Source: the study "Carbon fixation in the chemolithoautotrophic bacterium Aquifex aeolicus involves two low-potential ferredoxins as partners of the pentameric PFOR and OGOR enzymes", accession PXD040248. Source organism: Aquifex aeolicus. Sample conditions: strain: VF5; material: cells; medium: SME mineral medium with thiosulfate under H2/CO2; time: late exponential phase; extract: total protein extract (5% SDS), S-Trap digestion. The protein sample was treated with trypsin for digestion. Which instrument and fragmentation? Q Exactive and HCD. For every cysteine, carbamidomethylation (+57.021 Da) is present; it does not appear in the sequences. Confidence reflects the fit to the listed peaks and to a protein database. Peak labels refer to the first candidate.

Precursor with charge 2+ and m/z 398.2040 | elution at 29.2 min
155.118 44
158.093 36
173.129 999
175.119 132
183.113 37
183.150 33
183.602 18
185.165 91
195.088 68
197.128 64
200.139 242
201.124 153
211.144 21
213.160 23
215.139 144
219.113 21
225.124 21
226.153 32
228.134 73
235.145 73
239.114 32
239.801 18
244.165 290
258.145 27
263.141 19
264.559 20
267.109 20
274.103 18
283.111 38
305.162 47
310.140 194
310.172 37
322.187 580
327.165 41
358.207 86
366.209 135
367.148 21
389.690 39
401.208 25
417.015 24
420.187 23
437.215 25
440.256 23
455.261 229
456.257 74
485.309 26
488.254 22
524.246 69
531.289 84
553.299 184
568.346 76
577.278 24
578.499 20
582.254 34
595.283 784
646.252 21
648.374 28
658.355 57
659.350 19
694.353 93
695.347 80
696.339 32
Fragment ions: 175.119 (y1 +R), 322.187 (y2 +F), 437.215 (y3 +D), 524.246 (y4 +S), 595.283 (y5 +A), 694.353 (y6 +V), 201.124 (b2 +TV), 158.093 (y1-NH3), 305.162 (y2-NH3), 420.187 (y3-NH3), 577.278 (y5-H2O), 183.113 (b2-H2O), 173.129 (a2), 244.165 (a3), 389.690 (prec-NH3++), 258.145 (VAS internal), 274.103 (ASD internal)
Plausible peptides:
- TVASDFR	almost certain, 99%
Mods: none
Theoretical neutral mass: 794.3923 Da
Precursor mass error: +1.5 ppm
Cleavages seen: 6 of 6
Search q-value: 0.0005
Protein match: Thiol peroxidase (tpx, O66780)
Residues: 104-110
Taxon: Aquifex aeolicus
Stretches of unproven order: none